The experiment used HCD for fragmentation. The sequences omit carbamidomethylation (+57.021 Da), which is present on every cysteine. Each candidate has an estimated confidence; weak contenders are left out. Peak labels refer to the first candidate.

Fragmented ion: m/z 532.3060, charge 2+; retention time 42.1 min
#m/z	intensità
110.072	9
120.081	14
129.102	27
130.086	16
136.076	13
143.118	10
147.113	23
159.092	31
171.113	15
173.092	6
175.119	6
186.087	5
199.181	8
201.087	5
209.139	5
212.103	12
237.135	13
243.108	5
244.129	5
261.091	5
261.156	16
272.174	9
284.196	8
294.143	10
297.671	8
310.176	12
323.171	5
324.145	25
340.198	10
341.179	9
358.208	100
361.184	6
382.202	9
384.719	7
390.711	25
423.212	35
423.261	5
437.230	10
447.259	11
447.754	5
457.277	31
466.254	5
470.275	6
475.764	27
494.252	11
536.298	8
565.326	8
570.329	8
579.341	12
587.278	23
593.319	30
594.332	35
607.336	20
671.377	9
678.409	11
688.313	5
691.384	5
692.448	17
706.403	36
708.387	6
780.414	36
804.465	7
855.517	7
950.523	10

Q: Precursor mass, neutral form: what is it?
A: 1062.597 Da, found by subtracting 1.00728 from the m/z and multiplying the difference by 2.

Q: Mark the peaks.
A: 110.072: imm(H); 129.102: y1-H2O; 130.086: y1-NH3; 143.118: a2; 147.113: y1; 159.092: imm(W); 171.113: b2; 209.139: internal-HV-CO; 212.103: internal-PN; 237.135: internal-HV; 244.129: y2-NH3; 261.156: y2; 284.196: b3; 297.671: y5(2+); 324.145: internal-WH; 340.198: y3-H2O; 341.179: y3-NH3; 358.208: y3; 382.202: y6-NH3(2+); 390.711: y6(2+); 423.212: internal-WHV; 437.230: internal-IWH; 457.277: y4; 470.275: b4; 475.764: y8(2+); 494.252: internal-GIWH; 536.298: internal-IWHV; 579.341: a5; 594.332: y5; 607.336: b5; 678.409: a6; 706.403: b6; 780.414: y6; 950.523: y8

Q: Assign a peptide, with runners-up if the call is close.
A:
- LGIWHVPNK (99%)